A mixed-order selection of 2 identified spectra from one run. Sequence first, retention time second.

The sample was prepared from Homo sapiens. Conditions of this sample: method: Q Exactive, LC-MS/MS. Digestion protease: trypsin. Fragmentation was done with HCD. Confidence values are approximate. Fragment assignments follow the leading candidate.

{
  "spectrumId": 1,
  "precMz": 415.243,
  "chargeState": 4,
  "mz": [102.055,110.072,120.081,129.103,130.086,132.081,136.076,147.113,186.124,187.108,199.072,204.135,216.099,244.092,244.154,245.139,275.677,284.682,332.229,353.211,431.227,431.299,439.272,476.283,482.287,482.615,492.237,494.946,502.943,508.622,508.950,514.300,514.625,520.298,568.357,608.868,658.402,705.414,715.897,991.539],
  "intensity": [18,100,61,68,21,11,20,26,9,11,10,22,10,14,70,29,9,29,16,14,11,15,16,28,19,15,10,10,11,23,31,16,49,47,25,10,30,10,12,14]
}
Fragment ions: 102.055 [imm. E], 110.072 [imm. H], 129.103 [y1-H2O], 130.086 [y1-NH3], 147.113 [y1], 186.124 [a2], 187.108 [y2-NH3], 204.135 [y2], 216.099 [int. NE-CO], 244.092 [int. NE], 284.682 [y5++], 332.229 [y3], 353.211 [y6++], 431.299 [y4], 439.272 [y11+++], 482.287 [y12+++], 520.298 [y13+++], 568.357 [y5], 608.868 [y10++], 658.402 [y11++], 705.414 [y6]
Best candidate: VNEVERLIHHVKGK
Est. probability: 99%
RT: 82.2 min

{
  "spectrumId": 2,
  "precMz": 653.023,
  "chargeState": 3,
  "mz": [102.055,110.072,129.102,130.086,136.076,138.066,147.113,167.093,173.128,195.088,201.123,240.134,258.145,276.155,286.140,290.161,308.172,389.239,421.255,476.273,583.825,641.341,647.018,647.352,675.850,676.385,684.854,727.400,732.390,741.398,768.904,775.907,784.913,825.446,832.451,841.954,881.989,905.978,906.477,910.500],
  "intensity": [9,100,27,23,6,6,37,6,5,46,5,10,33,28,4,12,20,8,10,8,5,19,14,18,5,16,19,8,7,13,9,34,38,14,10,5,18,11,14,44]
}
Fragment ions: 102.055 [imm. E], 110.072 [imm. H], 129.102 [y1-H2O], 130.086 [y1-NH3], 136.076 [imm. Y], 147.113 [y1], 167.093 [a2], 173.128 [int. SL-CO], 195.088 [b2], 201.123 [int. SL], 258.145 [y2-H2O], 276.155 [y2], 290.161 [b3-H2O], 308.172 [b3], 389.239 [y3], 421.255 [b4], 476.273 [y4], 583.825 [b11++], 641.341 [b12++], 647.018 [p-H2O+++], 647.352 [p-NH3+++], 675.850 [b13-H2O++], 676.385 [y6], 684.854 [b13++], 732.390 [b14-H2O++], 741.398 [b14++], 768.904 [y14++], 775.907 [b15-H2O++], 784.913 [b15++], 825.446 [y15++], 832.451 [b16-H2O++], 881.989 [y16++], 905.978 [b17++], 906.477 [b17++ M+1], 910.500 [y17++]
Best candidate: HGLINAGYRAIDSLSIEK
Est. probability: 99%
RT: 138.6 min